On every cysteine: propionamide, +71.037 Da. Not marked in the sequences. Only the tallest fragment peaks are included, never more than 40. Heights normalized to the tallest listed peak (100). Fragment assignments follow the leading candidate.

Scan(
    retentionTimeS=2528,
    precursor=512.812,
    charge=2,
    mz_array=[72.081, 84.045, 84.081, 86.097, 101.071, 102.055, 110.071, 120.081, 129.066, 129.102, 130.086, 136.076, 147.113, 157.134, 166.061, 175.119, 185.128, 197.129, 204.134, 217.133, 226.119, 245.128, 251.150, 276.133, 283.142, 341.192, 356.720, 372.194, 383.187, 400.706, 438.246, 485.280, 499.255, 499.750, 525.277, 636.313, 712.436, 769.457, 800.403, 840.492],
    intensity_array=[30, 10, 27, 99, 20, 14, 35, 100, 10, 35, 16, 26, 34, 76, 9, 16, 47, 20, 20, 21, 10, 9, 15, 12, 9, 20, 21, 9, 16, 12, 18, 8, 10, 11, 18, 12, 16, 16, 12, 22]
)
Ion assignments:
ion	m/z
y1 +K	147.113
y6	712.436
y6++	356.720
y7 +G	769.457
y8 +A	840.492
b2 +AL	185.128
y1-H2O	129.102
y1-NH3	130.086
a2	157.134
internal AGP	226.119
internal GPQ	283.142
immonium Q-NH3	84.045
immonium K-NH3	84.081
immonium L/I	86.097
immonium Q	101.071
Ranked matches:
- ALAGPQNLIK: 90%
Modifications: none
Formula: C46H81N13O13
Intensity explained: 49%
From protein: Rho guanine nucleotide exchange factor 37 (ARHGEF37, F1MJ96)
Residues whose order the peaks leave open: A1-L2, P5-I9

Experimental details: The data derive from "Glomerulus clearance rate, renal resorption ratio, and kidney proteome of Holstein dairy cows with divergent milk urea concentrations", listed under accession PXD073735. Taxonomy: Bos taurus. Cleavage enzyme: trypsin. What were the spectra measured on? Q Exactive HF.